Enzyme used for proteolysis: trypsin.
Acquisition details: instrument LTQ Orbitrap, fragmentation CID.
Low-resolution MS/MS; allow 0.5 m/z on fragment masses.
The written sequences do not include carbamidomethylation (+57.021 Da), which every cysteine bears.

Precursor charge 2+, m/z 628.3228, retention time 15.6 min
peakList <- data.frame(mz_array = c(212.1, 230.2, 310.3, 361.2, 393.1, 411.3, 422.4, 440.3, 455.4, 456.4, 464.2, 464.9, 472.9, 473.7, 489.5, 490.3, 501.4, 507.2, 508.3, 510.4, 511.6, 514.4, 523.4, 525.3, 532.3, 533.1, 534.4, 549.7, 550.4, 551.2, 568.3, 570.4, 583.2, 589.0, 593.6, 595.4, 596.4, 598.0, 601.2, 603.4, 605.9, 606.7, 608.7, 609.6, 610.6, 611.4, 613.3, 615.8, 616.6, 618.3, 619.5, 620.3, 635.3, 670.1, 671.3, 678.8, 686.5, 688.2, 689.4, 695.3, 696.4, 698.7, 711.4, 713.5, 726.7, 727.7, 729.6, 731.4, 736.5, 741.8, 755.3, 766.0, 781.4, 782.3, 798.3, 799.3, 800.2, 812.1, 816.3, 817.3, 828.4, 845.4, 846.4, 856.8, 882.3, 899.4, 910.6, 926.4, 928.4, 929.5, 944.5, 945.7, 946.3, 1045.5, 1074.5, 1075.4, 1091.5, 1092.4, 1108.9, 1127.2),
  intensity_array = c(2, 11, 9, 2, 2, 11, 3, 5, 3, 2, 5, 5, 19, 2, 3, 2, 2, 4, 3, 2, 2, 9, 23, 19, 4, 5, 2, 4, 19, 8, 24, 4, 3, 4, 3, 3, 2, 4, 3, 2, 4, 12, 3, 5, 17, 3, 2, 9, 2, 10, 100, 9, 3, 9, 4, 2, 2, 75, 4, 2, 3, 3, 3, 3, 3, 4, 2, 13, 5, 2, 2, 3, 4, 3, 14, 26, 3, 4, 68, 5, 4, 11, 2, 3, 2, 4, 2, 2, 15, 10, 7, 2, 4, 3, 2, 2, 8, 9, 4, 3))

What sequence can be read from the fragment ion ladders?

The precursor at m/z 628.3228, charge 2+, has a neutral mass of 1254.631 Da.

Reading the y ions from the C-terminus, with water plus a proton (19.018) as the start:
y2 310.3: +291.3 = perhaps C(+57.02) + M, or K/Q + Y (order unknown)
y3 411.3: +101.0 = T
y4 525.3: +114.0 = N
y5 688.2: +162.9 = Y
y6 816.3: +128.1 = K/Q
y7 944.5: +128.2 = K/Q
y8 1045.5: +101.0 = T
Spacing between the final y ion and MH+: 210.1 = perhaps L/I + P (order unknown)

Reading the b ions from the N-terminus, with a proton (1.007) as the start:
b? 440.3: +439.3 = an unassigned stretch
b? 568.3: +128.0 = K/Q
b? 731.4: +163.1 = Y
b? 845.4: +114.0 = N
b? 946.3: +100.9 = T
Last b -> MH+ - H2O (whole peptide): 291.3 = perhaps C(+57.02) + M, or K/Q + Y (order unknown)

Combined: [210.1]T(K/Q)(K/Q)YNT[291.3]. These steps give only the mass of each gap.

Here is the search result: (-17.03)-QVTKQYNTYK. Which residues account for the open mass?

210.1 = (-17.03)-QV (calculated 210.100)
291.3 = YK (calculated 291.158)
The peptide's calculated mass is 1254.624 Da.

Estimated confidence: confident
Matched peaks:
310.3 y2
411.3 y3
525.3 y4
688.2 y5
816.3 y6
944.5 y7
472.9 y7²⁺
1045.5 y8
523.4 y8²⁺
440.3 b4
568.3 b5
731.4 b6
845.4 b7
946.3 b8
798.3 y6-H2O
799.3 y6-NH3
514.4 y8-H2O²⁺
422.4 b4-H2O
550.4 b5-H2O
828.4 b7-NH3
928.4 b8-H2O
1091.5 b9-H2O
1092.4 b9-NH3
619.5 precursor-H2O²⁺
800.2 y6-NH3 13C
817.3 y6 13C
846.4 b7 13C
945.7 y7 13C